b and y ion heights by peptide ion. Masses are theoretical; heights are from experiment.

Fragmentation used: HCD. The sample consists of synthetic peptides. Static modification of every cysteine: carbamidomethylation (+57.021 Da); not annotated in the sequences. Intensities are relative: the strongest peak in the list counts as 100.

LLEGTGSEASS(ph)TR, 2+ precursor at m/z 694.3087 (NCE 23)
m=175.119 h=15 (y1) | m=227.175 h=79 (b2) | m=276.167 h=19 (y2) | m=356.218 h=30 (b3) | m=413.239 h=14 (b4) |
m=443.165 h=10 (y3) | m=514.287 h=14 (b5) | m=530.197 h=12 (y4) | m=581.225 h=100 (y11²⁺) | m=601.234 h=24 (y5) |
m=637.767 h=33 (y12²⁺) | m=730.277 h=22 (y6) | m=817.309 h=23 (y7) | m=858.420 h=13 (b9) | m=874.330 h=70 (y8) |
m=975.378 h=14 (y9) | m=1032.399 h=77 (y10) | m=1161.442 h=52 (y11)

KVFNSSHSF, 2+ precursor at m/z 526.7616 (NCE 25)
m=228.171 h=14 (b2) | m=253.118 h=36 (y2) | m=400.706 h=43 (b7²⁺) | m=444.222 h=100 (b8²⁺) | m=564.241 h=7 (y5) |
m=678.284 h=21 (y6) | m=800.405 h=36 (b7) | m=825.353 h=93 (y7) | m=924.421 h=50 (y8)

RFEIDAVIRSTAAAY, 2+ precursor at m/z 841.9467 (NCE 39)
m=182.081 h=58 (y1) | m=253.118 h=21 (y2) | m=304.177 h=10 (b2) | m=433.219 h=32 (b3) | m=550.814 h=15 (b9²⁺) |
m=594.330 h=12 (b10²⁺) | m=661.330 h=95 (b5) | m=715.891 h=13 (b13²⁺) | m=732.367 h=35 (b6) | m=751.410 h=13 (b14²⁺) |
m=831.436 h=100 (b7) | m=852.457 h=14 (y8) | m=944.520 h=30 (b8) | m=1022.563 h=84 (y10) | m=1137.590 h=18 (y11) |
m=1250.674 h=15 (y12) | m=1379.717 h=20 (y13) | m=1526.785 h=16 (y14)

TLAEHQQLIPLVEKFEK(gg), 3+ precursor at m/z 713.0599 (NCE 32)
m=215.139 h=18 (b2) | m=261.156 h=19 (y1) | m=340.672 h=2 (b6²⁺) | m=390.198 h=5 (y2) | m=404.701 h=26 (b7²⁺) |
m=447.240 h=18 (y6²⁺) | m=461.243 h=12 (b8²⁺) | m=503.782 h=5 (y7²⁺) | m=537.267 h=11 (y3) | m=552.308 h=37 (y8²⁺) |
m=665.362 h=21 (y4) | m=680.336 h=20 (b6) | m=793.451 h=2 (y12²⁺) | m=794.404 h=24 (y5) | m=808.395 h=75 (b7) |
m=893.473 h=56 (y6) | m=921.479 h=100 (b8) | m=962.020 h=2 (y15²⁺) | m=1006.557 h=17 (y7) | m=1034.563 h=34 (b9) |
m=1103.609 h=94 (y8) | m=1216.694 h=2 (y9)

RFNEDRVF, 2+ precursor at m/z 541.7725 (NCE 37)
m=166.086 h=84 (y1) | m=265.155 h=17 (y2) | m=304.177 h=13 (b2) | m=409.699 h=79 (b6²⁺) | m=421.256 h=59 (y3) |
m=536.283 h=27 (y4) | m=547.262 h=44 (b4) | m=662.289 h=100 (b5) | m=779.368 h=29 (y6) | m=926.437 h=42 (y7)

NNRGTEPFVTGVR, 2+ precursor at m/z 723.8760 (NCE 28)
m=175.119 h=45 (y1) | m=229.093 h=6 (b2) | m=331.209 h=3 (y3) | m=385.194 h=34 (b3) | m=432.257 h=13 (y4) |
m=508.251 h=3 (b9²⁺) | m=531.325 h=4 (y5) | m=558.775 h=2 (b10²⁺) | m=587.286 h=4 (b11²⁺) | m=609.833 h=5 (y11²⁺) |
m=666.855 h=10 (y12²⁺) | m=672.306 h=72 (b6) | m=775.446 h=100 (y7) | m=904.489 h=12 (y8) | m=916.427 h=14 (b8) |
m=1005.536 h=9 (y9) | m=1015.496 h=20 (b9) | m=1062.558 h=51 (y10) | m=1116.543 h=13 (b10) | m=1173.565 h=11 (b11) |
m=1272.633 h=23 (b12)